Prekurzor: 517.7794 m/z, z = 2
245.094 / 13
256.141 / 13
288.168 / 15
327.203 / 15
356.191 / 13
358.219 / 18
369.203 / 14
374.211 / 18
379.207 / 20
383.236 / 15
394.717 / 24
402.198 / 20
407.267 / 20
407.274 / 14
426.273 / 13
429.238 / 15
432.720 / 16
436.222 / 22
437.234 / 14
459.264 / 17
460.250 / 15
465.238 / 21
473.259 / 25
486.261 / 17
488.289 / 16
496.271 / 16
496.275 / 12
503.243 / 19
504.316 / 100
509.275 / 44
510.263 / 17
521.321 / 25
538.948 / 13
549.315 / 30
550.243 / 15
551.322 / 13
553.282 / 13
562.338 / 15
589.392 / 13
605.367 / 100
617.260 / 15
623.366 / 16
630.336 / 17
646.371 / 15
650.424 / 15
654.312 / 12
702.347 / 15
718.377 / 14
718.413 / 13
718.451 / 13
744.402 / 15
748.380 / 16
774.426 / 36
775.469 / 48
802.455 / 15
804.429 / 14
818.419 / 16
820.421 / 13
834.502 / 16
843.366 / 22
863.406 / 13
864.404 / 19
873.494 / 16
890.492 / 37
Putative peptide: GSDGLTPFIK
ID confidence: secure, 99%
Chemical formula: C47H75N11O15
Theoretical neutral mass: 1033.5444 Da
Precursor mass error: -0.2 ppm
Intensity explained: 29%
Cleavages seen: 6 of 9
Observed mass: 1033.544 Da
Order not shown by the fragments: G1-S2, F8-K10
Labelled peaks: 407.27: y3; 437.23: y8-NH3++; 504.32: y4; 509.28: prec-NH3++; 605.37: y5; 718.45: y6; 775.47: y7; 890.49: y8

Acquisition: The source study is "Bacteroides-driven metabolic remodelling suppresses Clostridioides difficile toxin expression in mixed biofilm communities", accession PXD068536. Species of origin: Phocaeicola dorei CL02T00C15. Biofilms in SAB+ medium under anaerobic conditions; tryptic digestion; label-free nanoLC (C18 PepSep) coupled to timsTOF Pro in DDA-PASEF mode. Sample details: strain: CL02T00C15; medium: SAB+ broth. Proteolytic enzyme: trypsin. What were the spectra measured on? timsTOF Pro.